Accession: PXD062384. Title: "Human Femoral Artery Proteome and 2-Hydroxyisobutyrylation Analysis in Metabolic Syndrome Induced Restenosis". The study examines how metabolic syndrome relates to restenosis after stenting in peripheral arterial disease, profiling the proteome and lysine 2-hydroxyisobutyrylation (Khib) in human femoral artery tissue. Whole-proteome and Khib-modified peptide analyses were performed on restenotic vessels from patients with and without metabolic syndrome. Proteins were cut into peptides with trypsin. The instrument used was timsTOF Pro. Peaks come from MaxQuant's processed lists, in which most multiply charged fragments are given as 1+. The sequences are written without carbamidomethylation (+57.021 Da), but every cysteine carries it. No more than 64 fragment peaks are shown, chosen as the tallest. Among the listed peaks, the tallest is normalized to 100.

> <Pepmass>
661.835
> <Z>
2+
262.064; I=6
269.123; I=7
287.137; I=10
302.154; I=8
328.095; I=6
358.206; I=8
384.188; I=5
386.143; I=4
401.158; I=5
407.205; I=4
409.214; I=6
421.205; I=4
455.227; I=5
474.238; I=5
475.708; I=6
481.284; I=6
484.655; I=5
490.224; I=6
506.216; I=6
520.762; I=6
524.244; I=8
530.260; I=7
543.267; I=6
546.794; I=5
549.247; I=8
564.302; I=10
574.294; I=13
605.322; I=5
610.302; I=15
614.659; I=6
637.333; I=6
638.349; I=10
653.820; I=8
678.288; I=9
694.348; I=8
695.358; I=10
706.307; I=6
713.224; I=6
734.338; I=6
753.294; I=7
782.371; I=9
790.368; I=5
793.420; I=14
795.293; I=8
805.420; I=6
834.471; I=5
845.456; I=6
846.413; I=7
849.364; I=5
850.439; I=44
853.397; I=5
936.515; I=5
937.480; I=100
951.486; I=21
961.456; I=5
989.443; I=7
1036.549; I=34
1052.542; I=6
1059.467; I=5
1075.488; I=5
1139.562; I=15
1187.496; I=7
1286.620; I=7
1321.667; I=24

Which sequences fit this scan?
GTQVSGVGIDYAR
Certainty: secure
Alternative assignments: none

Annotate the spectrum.
269.123: b3-H2O, 287.137: b3, 409.214: y3, 455.227: b5-H2O, 524.244: y4, 530.260: b6, 574.294: y11-NH3^2+, 637.333: y5, 694.348: y6, 793.420: y7, 850.439: y8, 937.480: y9, 1036.549: y10

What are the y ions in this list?
y3, y4, y5, y6, y7, y8, y9 and y10.

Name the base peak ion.
Ion y9 is the peak at m/z 937.480: the last 9 residues (SGVGIDYAR), charge 1+.

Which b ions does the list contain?
b3 and b6.